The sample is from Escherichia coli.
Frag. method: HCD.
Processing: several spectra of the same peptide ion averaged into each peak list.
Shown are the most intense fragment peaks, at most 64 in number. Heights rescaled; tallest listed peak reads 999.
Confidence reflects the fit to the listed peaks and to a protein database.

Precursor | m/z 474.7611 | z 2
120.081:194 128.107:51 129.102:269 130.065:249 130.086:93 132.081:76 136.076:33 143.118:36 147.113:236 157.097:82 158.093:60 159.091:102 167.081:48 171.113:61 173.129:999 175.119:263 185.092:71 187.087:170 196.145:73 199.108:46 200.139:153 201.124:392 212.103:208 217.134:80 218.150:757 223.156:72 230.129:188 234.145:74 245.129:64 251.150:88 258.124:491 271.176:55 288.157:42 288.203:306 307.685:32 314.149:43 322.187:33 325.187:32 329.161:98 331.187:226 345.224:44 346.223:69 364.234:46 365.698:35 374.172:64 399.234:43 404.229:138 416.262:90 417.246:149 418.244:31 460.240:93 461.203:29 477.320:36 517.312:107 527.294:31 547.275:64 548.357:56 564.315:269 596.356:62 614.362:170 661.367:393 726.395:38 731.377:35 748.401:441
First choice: SLSPFEIR (near certain, 99%)
Chemical formula: C43H69N11O13
Calculated monoisotopic mass: 947.5076 Da
Cleavages seen: 6 of 7
Protein: Inner membrane protein YeeA (yeeA, P33011)
Species: Escherichia coli
Stretches of unproven order: S1-L2
Annotated peaks:
imm. F 120.081
int. SP-CO 157.097
y(1)-NH3 158.093
int. SP-H2O 167.081
a(2) 173.129
y(1) 175.119
int. SP 185.092
b(2) 201.124
int. PF-CO 217.134
int. PF 245.129
y(2)-NH3 271.176
b(3) 288.157
y(2) 288.203
y(5)++ 331.187
y(6)-H2O++ 365.698
int. PFE 374.172
y(3)-H2O 399.234
y(3) 417.246
y(3) M+1 418.244
int. SPFE 461.203
y(4) 564.315
y(5) 661.367
y(6)-NH3 731.377
y(6) 748.401